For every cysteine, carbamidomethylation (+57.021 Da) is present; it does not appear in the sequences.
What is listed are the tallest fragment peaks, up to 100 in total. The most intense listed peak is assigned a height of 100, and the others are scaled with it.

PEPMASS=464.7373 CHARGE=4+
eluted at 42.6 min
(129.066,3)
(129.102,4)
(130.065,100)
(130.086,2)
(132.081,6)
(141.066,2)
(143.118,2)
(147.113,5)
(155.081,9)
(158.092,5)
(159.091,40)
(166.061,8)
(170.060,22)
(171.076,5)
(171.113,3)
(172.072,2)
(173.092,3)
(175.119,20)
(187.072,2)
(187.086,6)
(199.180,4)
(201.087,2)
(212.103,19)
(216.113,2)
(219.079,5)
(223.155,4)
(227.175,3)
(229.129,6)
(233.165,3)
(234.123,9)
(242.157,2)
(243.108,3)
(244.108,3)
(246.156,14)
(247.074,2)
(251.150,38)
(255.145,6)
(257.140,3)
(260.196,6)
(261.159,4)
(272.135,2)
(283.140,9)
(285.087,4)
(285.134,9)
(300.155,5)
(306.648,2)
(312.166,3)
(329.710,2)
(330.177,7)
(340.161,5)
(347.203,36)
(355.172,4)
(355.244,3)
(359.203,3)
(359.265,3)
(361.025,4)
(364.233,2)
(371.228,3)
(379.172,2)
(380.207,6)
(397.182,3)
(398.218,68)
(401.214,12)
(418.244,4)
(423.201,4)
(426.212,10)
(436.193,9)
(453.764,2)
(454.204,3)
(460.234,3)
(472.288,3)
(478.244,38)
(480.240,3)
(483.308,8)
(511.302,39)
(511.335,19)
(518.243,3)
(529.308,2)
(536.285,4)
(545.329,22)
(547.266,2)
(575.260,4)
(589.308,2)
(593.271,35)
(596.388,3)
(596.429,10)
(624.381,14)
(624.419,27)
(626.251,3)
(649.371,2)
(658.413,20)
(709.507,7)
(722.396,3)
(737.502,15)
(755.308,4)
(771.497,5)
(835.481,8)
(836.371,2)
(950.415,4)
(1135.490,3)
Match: IHFIIPGGAGGGWDMTAR
Match confidence: confident
Modifications: none; Formula: C84H126N24O22S; Calculated mass: 1854.9199 Da; Cleavages seen: 13 of 17; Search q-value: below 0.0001; From protein: Exported protein (VSAL_I2192, B6EIK7); Taxon: Aliivibrio salmonicida; Observed mass: 1854.920 Da; Residues whose order the peaks leave open: I1-H2, G12-W13
Fragment annotation: {"b3": 398.218, "immonium W": 159.091, "b4": 511.302, "b2": 251.150, "y4": 478.244, "y3": 347.203, "y5": 593.271, "y1": 175.119, "int PGG": 212.103, "b5": 624.381, "y2": 246.156, "int PGGA": 283.140, "int PG": 155.081, "int HF": 285.134, "b8": 835.481, "a4": 483.308, "y3-17": 330.177, "b3-18": 380.207, "y2-17": 229.129, "y1-17": 158.092, "int DM-28": 219.079, "int PGGAG": 340.161, "y5-18": 575.260, "a2": 223.155, "int II-28": 199.180, "b8(2+)": 418.244, "y9": 950.415, "int FI": 261.159, "int PGGAGG": 397.182, "int GGAG": 243.108, "p-18(4+)": 460.234, "a5": 596.388, "int TA": 173.092, "int GW": 244.108, "int GA": 129.066, "int HF-28": 257.140, "int II": 227.175, "y12": 1135.490, "int FI-28": 233.165, "b9(2+)": 453.764, "int GW-28": 216.113, "int DM": 247.074, "int GGG": 172.072, "y7": 836.371}

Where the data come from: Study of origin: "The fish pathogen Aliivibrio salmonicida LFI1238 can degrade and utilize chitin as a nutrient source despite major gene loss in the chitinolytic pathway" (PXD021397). Organism: Aliivibrio salmonicida LFI1238. Recorded for this sample: strain: LFI1238; medium: minimal medium with 1% beta-chitin as sole carbon source; time: mid-exponential phase. Proteins were cut into peptides with trypsin. Acquired on Q Exactive with HCD.